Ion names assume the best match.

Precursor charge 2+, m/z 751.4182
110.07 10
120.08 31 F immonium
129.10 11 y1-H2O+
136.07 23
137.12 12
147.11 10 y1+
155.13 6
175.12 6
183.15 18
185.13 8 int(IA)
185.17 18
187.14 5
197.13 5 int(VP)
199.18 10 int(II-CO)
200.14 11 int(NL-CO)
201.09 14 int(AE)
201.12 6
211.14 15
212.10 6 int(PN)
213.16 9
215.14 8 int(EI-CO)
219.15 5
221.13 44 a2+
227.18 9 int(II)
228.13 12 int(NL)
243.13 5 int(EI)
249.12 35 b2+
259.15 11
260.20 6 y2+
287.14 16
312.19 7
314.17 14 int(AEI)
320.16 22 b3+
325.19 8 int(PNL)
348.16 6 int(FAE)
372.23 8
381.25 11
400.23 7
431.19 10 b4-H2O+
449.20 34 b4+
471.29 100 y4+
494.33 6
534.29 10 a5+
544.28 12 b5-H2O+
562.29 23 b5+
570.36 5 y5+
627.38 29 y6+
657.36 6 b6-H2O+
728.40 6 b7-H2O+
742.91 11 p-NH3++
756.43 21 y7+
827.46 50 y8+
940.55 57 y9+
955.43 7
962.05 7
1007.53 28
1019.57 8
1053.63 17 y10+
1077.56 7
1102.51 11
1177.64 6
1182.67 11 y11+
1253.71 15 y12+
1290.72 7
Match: TFAEIIAEGVPNLK, almost certain, 99%
PTMs: none | Monoisotopic mass: 1500.8188 Da | Mass error: +2.0 ppm | Explained intensity: 71% | Cleavages seen: 11 of 13 | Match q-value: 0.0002 | Order not shown by the fragments: T1-F2, P11-N12

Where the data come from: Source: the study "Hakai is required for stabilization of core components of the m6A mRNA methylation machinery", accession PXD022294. Organism: Drosophila melanogaster. The sample: strain: S2R+; material: cells; silac mix: Hakai knockdown (heavy) vs lacZ control knockdown (light), forward. Proteolysis: trypsin. The peptide ions were fragmented by HCD; the mass spectrometer was Q Exactive Plus.